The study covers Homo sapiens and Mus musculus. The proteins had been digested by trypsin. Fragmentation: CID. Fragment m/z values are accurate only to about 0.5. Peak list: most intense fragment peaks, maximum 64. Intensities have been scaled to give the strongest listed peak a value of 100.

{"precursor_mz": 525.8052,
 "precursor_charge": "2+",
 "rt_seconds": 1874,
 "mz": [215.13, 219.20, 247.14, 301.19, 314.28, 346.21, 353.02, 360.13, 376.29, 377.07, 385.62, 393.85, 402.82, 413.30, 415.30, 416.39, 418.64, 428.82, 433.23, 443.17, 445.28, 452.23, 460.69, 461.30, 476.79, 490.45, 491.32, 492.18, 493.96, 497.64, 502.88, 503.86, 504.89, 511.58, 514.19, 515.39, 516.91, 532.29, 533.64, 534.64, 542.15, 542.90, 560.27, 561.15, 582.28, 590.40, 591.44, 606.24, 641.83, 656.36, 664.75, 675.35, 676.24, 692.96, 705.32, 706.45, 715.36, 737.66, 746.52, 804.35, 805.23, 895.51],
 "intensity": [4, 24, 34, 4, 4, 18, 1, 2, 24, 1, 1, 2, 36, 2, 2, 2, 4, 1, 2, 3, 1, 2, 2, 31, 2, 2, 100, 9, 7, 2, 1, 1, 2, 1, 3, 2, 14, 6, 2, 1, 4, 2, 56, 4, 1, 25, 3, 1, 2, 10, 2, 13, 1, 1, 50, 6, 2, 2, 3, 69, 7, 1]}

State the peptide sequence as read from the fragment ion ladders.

With a charge of 2+, the precursor at m/z 525.8052 amounts to 1049.596 Da as a neutral molecule.

We read the y series from the C-terminus, starting from water plus a proton (19.018):
y1 376.29: +357.27 = K(+229.16)
y2 491.32: +115.03 = D
y3 590.40: +99.08 = V
y4 705.32: +114.92 = D
y5 804.35: +99.03 = V
Final y -> MH+: 246.25 = possibly D + M, or F + V, or M(+15.99) + V (order not shown)

b ladder, read from the N-terminal end, beginning with a proton (1.007):
b2 247.14: +246.13 = possibly D + M, or F + V, or M(+15.99) + V (order not shown)
b3 346.21: +99.07 = V
b4 461.30: +115.09 = D
b5 560.27: +98.97 = V
b6 675.35: +115.08 = D
Remainder from the last b ion to MH+ minus water: 357.24 = K(+229.16)

From these steps alone: [gap 246.13]VDVDK[TMT6plex].

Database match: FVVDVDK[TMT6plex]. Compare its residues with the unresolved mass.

Gap 246.13 -> FV (246.137)
Calculated mass 1049.596 Da; observed 1049.596 Da.

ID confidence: almost certain, 99%
Fragment annotation:
491.32	y2
804.35	y5
560.27	b5
705.32	y4
402.82	y5++
247.14	b2
461.30	b4
590.40	y3
219.20	a2
376.29	y1
346.21	b3
516.91	prec-H2O++
675.35	b6
492.18	y2 13C
805.23	y5 13C
706.45	y4 13C
532.29	a5
561.15	b5 13C
591.44	y3 13C
676.24	b6 13C